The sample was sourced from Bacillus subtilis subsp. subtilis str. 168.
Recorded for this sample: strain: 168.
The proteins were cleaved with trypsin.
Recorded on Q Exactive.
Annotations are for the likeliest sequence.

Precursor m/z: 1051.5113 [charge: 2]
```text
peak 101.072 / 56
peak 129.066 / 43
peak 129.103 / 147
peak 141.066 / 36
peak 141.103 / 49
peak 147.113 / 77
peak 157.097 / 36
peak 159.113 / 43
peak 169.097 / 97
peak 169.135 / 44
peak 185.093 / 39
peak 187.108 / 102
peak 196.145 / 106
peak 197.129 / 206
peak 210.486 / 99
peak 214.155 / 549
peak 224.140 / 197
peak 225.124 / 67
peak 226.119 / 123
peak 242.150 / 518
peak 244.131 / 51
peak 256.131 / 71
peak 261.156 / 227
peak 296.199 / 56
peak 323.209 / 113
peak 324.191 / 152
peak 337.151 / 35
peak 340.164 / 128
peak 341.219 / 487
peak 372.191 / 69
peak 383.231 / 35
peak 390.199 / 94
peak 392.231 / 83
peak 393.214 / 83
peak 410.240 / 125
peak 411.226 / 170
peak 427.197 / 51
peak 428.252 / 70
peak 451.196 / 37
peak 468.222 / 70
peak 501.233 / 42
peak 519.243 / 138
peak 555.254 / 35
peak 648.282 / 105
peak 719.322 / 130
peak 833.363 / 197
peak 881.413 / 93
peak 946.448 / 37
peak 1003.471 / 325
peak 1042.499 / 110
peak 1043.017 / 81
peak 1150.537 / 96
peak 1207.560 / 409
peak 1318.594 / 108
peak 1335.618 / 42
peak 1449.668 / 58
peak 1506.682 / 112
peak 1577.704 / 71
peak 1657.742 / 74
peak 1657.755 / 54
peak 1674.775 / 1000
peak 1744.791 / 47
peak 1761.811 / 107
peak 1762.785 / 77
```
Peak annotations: y16 at 1674.775; a2 at 214.155; b2 at 242.150; b3 at 341.219; y11 at 1207.560; y9 at 1003.471; y2 at 261.156; b2-18 at 224.140; y7 at 833.363; b4-17 at 411.226; b3-17 at 324.191; y1-18 at 129.103; y4 at 519.243; y6 at 719.322; internal PAGN at 340.164; b4-18 at 410.240; internal PAG at 226.119; b3-18 at 323.209; y14 at 1506.682; precursor-18^2 at 1042.499; y12-17 at 1318.594; y17 at 1761.811; y5 at 648.282; internal VS at 187.108; internal PA at 169.097; y10 at 1150.537; y3 at 390.199; y17^2 at 881.413; y1 at 147.113; y16-17 at 1657.742; internal SPA at 256.131; b4 at 428.252; internal PAGNQ at 468.222; y3-18 at 372.191; b2-17 at 225.124; y13 at 1449.668; a1 at 101.072; y2-17 at 244.131; internal PA-28 at 141.103; y17-17 at 1744.791; internal AG at 129.066; internal VS-28 at 159.113; y12 at 1335.618; y4-18 at 501.233; internal SP at 185.093; y8 at 946.448; internal SP-28 at 157.097
Candidate: QLVSPAGNQGFGLNAEEENK
Match probability: 99%
Modifications: none
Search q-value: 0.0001
From protein: Aconitate hydratase A (citB, P09339)
Residues: 404-423
Organism: Bacillus subtilis
Precursor neutral mass: 2101.008 Da
Stretches of unproven order: Q1-L2, P5-A6